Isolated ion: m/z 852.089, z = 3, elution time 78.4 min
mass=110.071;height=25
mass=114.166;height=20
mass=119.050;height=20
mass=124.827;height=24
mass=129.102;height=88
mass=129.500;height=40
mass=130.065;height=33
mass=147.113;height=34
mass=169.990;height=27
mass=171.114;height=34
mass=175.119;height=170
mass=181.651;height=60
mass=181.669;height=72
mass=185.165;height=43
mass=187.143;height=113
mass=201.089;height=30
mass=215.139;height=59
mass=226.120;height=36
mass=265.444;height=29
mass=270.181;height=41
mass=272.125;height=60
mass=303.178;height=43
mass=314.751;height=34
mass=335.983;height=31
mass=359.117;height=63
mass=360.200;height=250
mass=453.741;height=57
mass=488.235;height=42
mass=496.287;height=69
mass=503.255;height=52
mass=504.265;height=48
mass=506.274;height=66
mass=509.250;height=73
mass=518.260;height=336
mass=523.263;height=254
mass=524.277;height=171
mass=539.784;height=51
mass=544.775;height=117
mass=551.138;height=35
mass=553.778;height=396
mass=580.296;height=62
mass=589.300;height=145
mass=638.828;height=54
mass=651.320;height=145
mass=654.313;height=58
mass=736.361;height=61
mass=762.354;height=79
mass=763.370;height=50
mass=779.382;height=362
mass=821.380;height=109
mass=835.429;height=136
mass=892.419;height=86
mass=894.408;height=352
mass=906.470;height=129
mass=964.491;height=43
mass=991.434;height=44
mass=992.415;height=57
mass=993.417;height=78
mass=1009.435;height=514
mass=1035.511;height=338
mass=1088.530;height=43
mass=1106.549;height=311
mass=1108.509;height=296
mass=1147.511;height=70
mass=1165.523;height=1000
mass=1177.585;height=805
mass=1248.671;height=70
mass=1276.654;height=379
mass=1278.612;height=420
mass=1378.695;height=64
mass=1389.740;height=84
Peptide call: TLATHPDVAEAAVIGVDDQQYGQR
Confidence in the match: almost certain, 99%
Theoretical neutral mass: 2553.2459 Da; Intensity explained: 83%; Species: Mycobacterium tuberculosis; Observed mass: 2553.245 Da; Residues whose order the peaks leave open: T1-L2, A3-D7
Fragment matches: 110.071 = H immonium; 171.114 = int. VA; 175.119 = y1; 187.143 = a2; 201.089 = int. AE; 215.139 = b2; 270.181 = int. VIG; 272.125 = int. AEA; 303.178 = y2; 359.117 = int. DDQ; 360.200 = y3; 453.741 = b9^2; 506.274 = b5-H2O; 509.250 = b10-H2O^2; 518.260 = b10^2; 523.263 = y4; 544.775 = b11-H2O^2; 553.778 = b11^2; 580.296 = b12-H2O^2; 589.300 = b12^2; 638.828 = b13^2; 651.320 = y5; 736.361 = b7; 762.354 = y6-NH3; 779.382 = y6; 835.429 = b8; 894.408 = y7; 906.470 = b9; 991.434 = y8-H2O; 992.415 = y8-NH3; 1009.435 = y8; 1035.511 = b10; 1088.530 = b11-H2O; 1106.549 = b11; 1108.509 = y9; 1147.511 = y10-H2O; 1165.523 = y10; 1177.585 = b12; 1276.654 = b13; 1278.612 = y11; 1389.740 = b14

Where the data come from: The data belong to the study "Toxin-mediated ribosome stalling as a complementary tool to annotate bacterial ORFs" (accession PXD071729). Biological source: Mycobacterium tuberculosis H37Rv. Proteins were proteolysed with trypsin. MS instrument: Orbitrap Eclipse.